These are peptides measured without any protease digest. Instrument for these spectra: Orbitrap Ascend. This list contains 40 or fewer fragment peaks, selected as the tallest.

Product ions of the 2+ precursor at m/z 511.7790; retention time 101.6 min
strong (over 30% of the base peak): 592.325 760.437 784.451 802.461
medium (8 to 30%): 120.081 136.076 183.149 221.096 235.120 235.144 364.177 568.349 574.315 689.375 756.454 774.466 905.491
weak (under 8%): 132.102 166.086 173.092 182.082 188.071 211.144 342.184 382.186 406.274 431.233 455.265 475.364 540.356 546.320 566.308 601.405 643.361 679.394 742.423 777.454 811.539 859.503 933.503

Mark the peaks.
imm. F = 120.081, PL-CO internal = 183.149, PL internal = 211.144, y2 = 221.096, b2 = 235.120, PFP internal = 342.184, b3-H2O = 364.177, b3 = 382.186, y4 = 431.233, PFPL internal = 455.265, b5-H2O = 574.315, b5 = 592.325, b6 = 689.375, a7 = 774.466, b7-H2O = 784.451, b7 = 802.461, b8 = 933.503

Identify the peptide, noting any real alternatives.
{"HPFPLPLMA": "99%"}

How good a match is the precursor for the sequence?
+1.5 ppm, based on a calculated m/z of 511.7782.

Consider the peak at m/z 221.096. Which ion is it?
m/z 221.096 corresponds to y2, i.e. the last 2 residues (MA), charge 1+.

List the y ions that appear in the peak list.
y2 and y4.

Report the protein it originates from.
Prospero homeobox protein 1 (PROX1, Q92786), residues 482 to 490.